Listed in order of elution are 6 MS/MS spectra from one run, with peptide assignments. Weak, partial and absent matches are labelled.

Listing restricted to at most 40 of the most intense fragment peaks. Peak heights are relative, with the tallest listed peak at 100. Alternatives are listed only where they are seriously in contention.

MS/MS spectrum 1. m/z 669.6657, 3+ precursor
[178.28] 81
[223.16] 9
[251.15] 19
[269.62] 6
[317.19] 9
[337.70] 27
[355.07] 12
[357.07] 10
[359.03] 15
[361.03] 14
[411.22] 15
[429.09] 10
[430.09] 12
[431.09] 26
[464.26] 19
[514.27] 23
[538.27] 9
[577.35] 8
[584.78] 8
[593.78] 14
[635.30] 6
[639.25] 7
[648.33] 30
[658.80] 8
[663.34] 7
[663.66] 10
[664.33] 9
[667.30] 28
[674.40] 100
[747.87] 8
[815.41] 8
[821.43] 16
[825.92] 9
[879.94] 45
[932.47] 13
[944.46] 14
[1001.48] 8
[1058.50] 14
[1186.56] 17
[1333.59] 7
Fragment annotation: nothing assigned
Rank 1: not identified

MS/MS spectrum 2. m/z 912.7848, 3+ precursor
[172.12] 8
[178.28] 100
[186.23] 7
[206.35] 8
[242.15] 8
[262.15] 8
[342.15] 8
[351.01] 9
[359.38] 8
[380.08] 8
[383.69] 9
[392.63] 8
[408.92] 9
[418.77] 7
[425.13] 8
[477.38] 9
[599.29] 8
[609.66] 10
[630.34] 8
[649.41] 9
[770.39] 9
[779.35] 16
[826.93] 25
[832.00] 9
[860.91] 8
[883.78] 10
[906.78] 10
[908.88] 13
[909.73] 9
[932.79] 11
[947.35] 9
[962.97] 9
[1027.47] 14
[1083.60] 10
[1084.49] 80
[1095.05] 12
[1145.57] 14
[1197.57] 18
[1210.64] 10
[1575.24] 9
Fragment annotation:
- y2, 262.15
- y7, 779.35
- y9, 1027.47
- y10, 1084.49
- y11, 1197.57
- y11^2+, 599.29
- b15^2+, 770.39
- b16^2+, 826.93
- precursor-H2O^3+, 906.78
- GAI internal, 242.15
Rank 1: GYQVGGAIHIIANNMIGFTTESAESR
Probability: 60%
Other possibilities: -

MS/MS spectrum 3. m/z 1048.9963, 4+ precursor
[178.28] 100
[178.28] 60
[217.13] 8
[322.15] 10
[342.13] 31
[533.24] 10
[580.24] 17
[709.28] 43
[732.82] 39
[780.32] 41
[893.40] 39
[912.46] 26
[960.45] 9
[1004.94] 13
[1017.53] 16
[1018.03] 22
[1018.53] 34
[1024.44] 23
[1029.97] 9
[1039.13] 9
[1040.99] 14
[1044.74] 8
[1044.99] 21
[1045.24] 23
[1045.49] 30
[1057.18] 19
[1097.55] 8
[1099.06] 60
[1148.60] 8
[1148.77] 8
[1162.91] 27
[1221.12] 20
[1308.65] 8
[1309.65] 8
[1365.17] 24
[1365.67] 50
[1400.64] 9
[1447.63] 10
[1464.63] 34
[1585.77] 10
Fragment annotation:
- y2, 322.15
- y4, 580.24
- y5, 709.28
- y6, 780.32
- y7, 893.40
- y8, 1024.44
- y12, 1464.63
- y12^2+, 732.82
- b17^2+, 912.46
- b19^2+, 1017.53
- b20^2+, 1099.06
- b22^2+, 1221.12
- b25^2+, 1365.17
- b29^3+, 1057.18
- y8-CH4SO, 960.45
- y12-CH4SO, 1400.64
- precursor-NH3^4+, 1044.74
- PED internal, 342.13
- PFSSN internal, 533.24
- b19^2+ iso1, 1018.03
- b19^2+ iso2, 1018.53
- precursor-NH3^4+ iso1, 1044.99
- precursor-NH3^4+ iso2, 1045.24
- precursor-NH3^4+ iso3, 1045.49
- b25^2+ iso1, 1365.67
Rank 1: GKDINPEFQIGAMVSHVPIYPFSSNPEDVMLAEEEM(ox)R
Probability: 90%
Other possibilities: -

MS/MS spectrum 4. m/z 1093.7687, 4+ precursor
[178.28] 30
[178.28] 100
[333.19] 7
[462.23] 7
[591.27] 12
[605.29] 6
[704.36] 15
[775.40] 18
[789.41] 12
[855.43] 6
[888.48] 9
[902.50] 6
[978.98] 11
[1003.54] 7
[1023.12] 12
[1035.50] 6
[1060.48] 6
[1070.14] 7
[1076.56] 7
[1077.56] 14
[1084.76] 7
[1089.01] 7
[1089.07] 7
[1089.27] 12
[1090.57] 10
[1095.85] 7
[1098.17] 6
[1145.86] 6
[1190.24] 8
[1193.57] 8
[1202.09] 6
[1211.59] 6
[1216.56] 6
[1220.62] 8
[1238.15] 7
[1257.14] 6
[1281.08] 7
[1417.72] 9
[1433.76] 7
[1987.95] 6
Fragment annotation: nothing assigned
Rank 1: no confident match

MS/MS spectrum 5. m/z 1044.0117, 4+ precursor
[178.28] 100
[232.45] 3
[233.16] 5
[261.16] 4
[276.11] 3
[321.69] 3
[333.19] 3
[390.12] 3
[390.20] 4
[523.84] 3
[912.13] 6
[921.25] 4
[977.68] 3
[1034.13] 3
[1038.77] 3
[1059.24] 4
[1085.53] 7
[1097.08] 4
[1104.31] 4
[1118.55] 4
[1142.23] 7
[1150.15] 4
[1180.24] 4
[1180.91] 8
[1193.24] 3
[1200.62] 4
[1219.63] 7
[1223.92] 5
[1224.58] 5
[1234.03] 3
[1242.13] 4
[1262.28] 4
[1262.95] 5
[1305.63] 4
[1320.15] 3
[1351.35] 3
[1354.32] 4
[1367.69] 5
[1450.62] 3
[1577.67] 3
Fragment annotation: nothing assigned
Rank 1: unassigned

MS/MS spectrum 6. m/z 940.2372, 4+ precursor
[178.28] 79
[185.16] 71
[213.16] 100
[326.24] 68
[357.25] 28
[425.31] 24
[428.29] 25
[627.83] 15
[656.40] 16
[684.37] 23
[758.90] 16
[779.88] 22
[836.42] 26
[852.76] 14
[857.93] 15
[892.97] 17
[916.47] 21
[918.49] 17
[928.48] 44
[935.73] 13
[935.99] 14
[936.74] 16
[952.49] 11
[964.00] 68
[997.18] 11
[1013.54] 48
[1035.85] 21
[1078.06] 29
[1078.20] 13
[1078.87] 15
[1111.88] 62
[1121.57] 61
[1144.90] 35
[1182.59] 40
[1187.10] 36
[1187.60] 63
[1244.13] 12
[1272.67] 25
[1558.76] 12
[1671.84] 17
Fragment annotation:
- y3, 357.25
- y4, 428.29
- y6, 656.40
- y8, 918.49
- y13, 1558.76
- y13^2+, 779.88
- y14, 1671.84
- y14^2+, 836.42
- y15^2+, 892.97
- y16^2+, 928.48
- y17^2+, 964.00
- y18^2+, 1013.54
- y19^2+, 1078.06
- y20^2+, 1121.57
- y21^2+, 1187.10
- y29^3+, 1078.20
- y30^3+, 1111.88
- y31^3+, 1144.90
- y32^3+, 1182.59
- b2, 213.16
- b3, 326.24
- b4, 425.31
- b12, 1272.67
- b14^2+, 758.90
- b17^2+, 916.47
- b12-H2O^2+, 627.83
- b13-H2O^2+, 684.37
- b16-H2O^2+, 857.93
- a2, 185.16
- precursor-H2O^4+, 935.73
- precursor-NH3^4+, 935.99
- y21^2+ iso1, 1187.60
Rank 1: VLLVTEDTKEGSIMSEVAAIISEHC[+71.0371]LFDLDAPIK
Probability: 90%
Other possibilities: -

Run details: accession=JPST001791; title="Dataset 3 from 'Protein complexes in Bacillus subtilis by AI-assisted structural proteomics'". Sample source (organism): Bacillus subtilis subsp. subtilis str. 168. Conditions of this sample: strain: 168; material: cells, soluble proteome; treatment: in-cell crosslinking with DSSO; extract: crosslinked peptides enriched by cation exchange and size exclusion chromatography. The digest was prepared with trypsin. Instrument of acquisition: Orbitrap Fusion Lumos.